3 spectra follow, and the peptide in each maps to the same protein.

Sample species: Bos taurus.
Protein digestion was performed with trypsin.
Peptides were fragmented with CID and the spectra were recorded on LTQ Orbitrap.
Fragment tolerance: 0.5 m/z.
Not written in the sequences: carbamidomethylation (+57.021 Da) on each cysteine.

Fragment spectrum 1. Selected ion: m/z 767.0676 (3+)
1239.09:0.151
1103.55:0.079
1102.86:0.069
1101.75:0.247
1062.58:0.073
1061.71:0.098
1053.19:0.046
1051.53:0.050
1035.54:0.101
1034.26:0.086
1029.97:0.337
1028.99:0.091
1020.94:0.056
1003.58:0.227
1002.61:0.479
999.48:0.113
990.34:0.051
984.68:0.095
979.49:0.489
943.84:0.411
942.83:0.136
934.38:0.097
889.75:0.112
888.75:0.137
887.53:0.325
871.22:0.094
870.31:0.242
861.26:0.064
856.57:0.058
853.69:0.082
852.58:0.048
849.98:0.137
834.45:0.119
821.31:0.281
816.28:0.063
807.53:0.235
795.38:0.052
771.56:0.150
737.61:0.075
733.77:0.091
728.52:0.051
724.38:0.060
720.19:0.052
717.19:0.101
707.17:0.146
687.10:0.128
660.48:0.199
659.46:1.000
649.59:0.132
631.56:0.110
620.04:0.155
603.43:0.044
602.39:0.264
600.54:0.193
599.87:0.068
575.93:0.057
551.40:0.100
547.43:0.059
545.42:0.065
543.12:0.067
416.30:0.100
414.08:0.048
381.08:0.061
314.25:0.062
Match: AAVTAFWSKVHVDEVGGEALGR (99%)
Explained peaks: y4+ 416.30, y5+ 545.42, y11++ 551.40, b11++ 599.87, y6+ 602.39, y6+ isotope 603.43, y12++ 620.04, b12++ 649.59, y7+ 659.46, y7+ isotope 660.48, y19+++ 687.10, b13++ 707.17, y14++ 733.77, b14++ 771.56, b15++ 821.31, b8+ 834.45, y16++ 870.31, y9+ 887.53, b18++ 942.83, y17++ 943.84, y18++ 979.49, y10+ 1002.61, y10+ isotope 1003.58, y19++ 1029.97, b10+ 1061.71, b10+ isotope 1062.58, y11+ 1101.75, y11+ isotope 1102.86

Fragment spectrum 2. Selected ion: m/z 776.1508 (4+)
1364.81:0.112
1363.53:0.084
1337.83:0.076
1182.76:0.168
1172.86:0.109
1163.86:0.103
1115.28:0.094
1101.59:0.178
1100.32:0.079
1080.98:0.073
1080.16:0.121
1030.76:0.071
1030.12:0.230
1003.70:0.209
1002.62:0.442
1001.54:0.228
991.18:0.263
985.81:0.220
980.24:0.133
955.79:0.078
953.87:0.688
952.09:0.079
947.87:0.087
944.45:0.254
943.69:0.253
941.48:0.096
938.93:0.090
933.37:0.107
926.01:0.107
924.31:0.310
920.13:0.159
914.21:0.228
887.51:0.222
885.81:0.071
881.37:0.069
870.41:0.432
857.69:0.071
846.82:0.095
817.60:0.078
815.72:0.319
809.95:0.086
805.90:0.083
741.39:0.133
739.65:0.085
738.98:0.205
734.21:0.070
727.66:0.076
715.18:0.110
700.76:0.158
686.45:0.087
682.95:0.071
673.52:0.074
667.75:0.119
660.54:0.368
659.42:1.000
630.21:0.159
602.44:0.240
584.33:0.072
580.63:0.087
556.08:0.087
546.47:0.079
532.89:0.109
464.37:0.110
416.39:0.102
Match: MLTAEEKAAVTAFWSKVHVDEVGGEALGR (99%)
Explained peaks: y4+ 416.39, b5+ 546.47, y16+++ 580.63, y6-H2O+ 584.33, y6+ 602.44, y7+ 659.42, y7+ isotope 660.54, b15-H2O++ or y23+++ 809.95, y16++ 870.41, y9+ 887.51, y17++ 943.69, y28+++ 991.18, y10+ 1002.62, y10+ isotope 1003.70, y11+ 1101.59, b21-H2O++ 1163.86, b21++ 1172.86, y13+ 1337.83

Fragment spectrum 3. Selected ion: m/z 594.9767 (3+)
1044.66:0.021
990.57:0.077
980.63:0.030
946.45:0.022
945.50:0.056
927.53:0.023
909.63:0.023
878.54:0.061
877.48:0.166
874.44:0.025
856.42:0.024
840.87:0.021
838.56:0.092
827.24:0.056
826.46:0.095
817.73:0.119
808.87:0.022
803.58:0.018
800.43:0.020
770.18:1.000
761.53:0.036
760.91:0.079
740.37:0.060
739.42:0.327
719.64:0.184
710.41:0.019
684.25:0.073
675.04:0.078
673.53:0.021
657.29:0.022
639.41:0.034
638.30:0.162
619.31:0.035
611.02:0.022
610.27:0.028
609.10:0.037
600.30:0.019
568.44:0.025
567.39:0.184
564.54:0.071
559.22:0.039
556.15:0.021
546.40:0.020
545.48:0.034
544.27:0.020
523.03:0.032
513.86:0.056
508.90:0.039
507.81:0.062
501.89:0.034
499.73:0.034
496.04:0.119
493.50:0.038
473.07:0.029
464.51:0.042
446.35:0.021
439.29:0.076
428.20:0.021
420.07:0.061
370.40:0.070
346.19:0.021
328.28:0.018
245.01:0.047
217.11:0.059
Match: MLTAEEKAAVTAFWSK (99%)
Explained peaks: b2+ 245.01, b3+ 346.19, y4+ 567.39, y4+ isotope 568.44, y11++ 619.31, y5+ 638.30, y5+ isotope 639.41, b6-H2O+ 657.29, y13++ 719.64, y6+ 739.42, y6+ isotope 740.37, y14++ 770.18, y15-H2O++ 817.73, y15++ 826.46, y7+ 838.56, b8+ 874.44, y8+ 909.63, b9+ 945.50, b9+ isotope 946.45, y9+ 980.63, b10+ 1044.66

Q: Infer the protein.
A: Hemoglobin beta (HBB, D4QBB3).

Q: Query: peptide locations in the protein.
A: MLTAEEKAAVTAFWSK (1-16), MLTAEEKAAVTAFWSKVHVDEVGGEALGR (1-29), AAVTAFWSKVHVDEVGGEALGR (8-29).

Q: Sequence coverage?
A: 29 of 145 residues, which is 20%.